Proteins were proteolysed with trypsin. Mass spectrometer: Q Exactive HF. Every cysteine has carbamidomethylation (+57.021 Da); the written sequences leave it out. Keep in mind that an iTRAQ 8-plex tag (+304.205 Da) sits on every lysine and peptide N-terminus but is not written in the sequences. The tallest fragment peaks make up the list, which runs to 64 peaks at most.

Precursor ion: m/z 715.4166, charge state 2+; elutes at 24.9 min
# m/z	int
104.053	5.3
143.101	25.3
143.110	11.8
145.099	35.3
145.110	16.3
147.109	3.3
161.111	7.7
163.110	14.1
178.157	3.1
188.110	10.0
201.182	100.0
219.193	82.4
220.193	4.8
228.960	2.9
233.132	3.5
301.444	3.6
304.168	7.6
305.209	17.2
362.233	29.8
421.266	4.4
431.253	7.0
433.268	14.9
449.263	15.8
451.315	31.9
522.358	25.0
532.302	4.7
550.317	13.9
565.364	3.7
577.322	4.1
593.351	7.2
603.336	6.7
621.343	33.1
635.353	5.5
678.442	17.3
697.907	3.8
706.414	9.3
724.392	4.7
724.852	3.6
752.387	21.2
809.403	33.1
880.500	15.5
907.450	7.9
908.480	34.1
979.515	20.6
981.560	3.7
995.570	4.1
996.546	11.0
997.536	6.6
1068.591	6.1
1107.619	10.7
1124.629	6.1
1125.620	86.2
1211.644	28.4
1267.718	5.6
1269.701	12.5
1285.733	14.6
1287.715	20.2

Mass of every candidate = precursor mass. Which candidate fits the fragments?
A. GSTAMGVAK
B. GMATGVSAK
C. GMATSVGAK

The answer is GSTAMGVAK, option A.

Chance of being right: 0.99
Fragment ions: 104.053 M immonium, 305.209 intact tag, 362.233 b1, 421.266 a2, 431.253 b2-18, 449.263 b2, 451.315 y1, 522.358 y2, 532.302 b3-18, 550.317 b3, 593.351 a4, 603.336 b4-18, 621.343 b4, 678.442 y4, 706.414 prec-18(2+), 724.392 a5, 752.387 b5, 809.403 b6, 880.500 y6, 908.480 b7, 979.515 b8, 981.560 y7, 1068.591 y8